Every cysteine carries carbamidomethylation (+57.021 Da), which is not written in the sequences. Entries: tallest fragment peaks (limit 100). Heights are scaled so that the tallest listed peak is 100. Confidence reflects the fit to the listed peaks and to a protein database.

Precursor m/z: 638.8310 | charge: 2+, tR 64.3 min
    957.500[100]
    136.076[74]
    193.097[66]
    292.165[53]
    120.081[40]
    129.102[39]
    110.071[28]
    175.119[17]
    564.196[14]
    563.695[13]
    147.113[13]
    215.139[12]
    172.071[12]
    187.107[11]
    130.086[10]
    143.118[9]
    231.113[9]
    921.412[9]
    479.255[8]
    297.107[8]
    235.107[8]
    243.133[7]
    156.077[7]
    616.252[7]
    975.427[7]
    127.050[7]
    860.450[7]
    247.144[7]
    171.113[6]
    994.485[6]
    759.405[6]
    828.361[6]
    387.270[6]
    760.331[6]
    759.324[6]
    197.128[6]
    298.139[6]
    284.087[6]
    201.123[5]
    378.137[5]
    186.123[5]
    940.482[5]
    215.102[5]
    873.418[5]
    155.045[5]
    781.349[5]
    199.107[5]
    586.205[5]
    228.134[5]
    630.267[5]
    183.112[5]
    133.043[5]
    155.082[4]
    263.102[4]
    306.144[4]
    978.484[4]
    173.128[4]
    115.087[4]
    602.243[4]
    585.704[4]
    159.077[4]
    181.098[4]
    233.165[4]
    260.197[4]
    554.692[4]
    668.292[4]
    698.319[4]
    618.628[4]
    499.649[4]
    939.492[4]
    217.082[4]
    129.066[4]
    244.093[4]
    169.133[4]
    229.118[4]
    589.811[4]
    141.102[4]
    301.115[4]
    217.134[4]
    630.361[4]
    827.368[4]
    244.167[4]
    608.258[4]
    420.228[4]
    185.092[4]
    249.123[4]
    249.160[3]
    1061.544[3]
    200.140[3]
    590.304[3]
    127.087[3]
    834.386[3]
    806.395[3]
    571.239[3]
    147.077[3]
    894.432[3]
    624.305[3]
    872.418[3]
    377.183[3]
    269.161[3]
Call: GYVPTEQDVLR
Estimated confidence: 99%
Also possible: n/a
Modifications: none
Calculated monoisotopic mass: 1275.6459 Da
Precursor mass error: +1.2 ppm
Explained intensity: 39%
Bonds covered: 6 of 10
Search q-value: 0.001
Protein match: Guanine nucleotide-binding protein G(t) subunit alpha-1 (GNAT1, P04695)
Residues: 162-172
Protein's organism: Bos taurus
Peptide ends: one end was not made by the enzyme
Ions assigned: immonium Y (136.076) | y_1 (175.119) | a_2 (193.097) | a_3 (292.165) | y_3 (387.270) | y_8²⁺ (479.255) | internal-PTEQD (571.239) | y_5 (630.361) | y_6 (759.405) | y_7 (860.450) | y_8-H2O (939.492) | y_8-NH3 (940.482) | y_8 (957.500)

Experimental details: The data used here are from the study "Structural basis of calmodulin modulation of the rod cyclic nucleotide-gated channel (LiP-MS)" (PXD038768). This sample is of Bos taurus origin. The sample: material: rod outer segment membranes. The protease here was trypsin. The measurements used Orbitrap Exploris 480 as the mass spectrometer and HCD for fragmentation.